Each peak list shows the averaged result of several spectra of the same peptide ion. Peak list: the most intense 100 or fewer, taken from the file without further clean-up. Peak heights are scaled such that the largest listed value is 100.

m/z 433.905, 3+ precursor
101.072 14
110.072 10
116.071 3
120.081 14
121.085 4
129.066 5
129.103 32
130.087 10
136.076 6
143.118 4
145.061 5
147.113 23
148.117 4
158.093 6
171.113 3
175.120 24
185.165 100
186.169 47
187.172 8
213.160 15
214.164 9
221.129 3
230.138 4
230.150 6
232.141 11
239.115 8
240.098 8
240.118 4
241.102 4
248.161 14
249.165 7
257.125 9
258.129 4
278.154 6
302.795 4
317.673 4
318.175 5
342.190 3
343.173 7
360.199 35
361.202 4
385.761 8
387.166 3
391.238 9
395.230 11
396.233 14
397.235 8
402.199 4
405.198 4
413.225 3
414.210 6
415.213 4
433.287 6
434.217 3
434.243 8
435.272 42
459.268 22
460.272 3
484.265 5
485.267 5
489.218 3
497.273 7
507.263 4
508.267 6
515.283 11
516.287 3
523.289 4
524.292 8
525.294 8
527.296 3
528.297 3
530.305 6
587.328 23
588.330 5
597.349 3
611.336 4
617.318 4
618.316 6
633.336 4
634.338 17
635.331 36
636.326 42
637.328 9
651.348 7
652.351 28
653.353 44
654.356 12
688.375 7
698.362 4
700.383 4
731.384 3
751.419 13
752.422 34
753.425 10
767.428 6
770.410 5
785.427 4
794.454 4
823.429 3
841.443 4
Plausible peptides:
#1 DGTKLPTGAVQGR: 99%
Formula: C54H94N18O19; Matched intensity: 20%; Bond coverage: 9 of 12; From protein: UPF0098 protein YbcL (ybcL, P77368)
Assignments: 101.07 (Q immonium), 145.06 (a2), 158.09 (y1-NH3), 175.12 (y1), 230.14 (y4++), 232.14 (y2), 342.19 (y3-H2O), 343.17 (y3-NH3), 360.20 (y3), 361.20 (y3 isotope), 402.20 (b4), 459.27 (y4), 460.27 (y4 isotope), 497.27 (b5-H2O), 515.28 (b5), 516.29 (b5 isotope), 530.31 (y5), 587.33 (y6), 588.33 (y6 isotope), 688.38 (y7), 770.41 (b8), 785.43 (y8), 823.43 (b9-H2O), 841.44 (b9)

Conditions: In terms of species, the sample is from Escherichia coli. Which fragmentation method? HCD.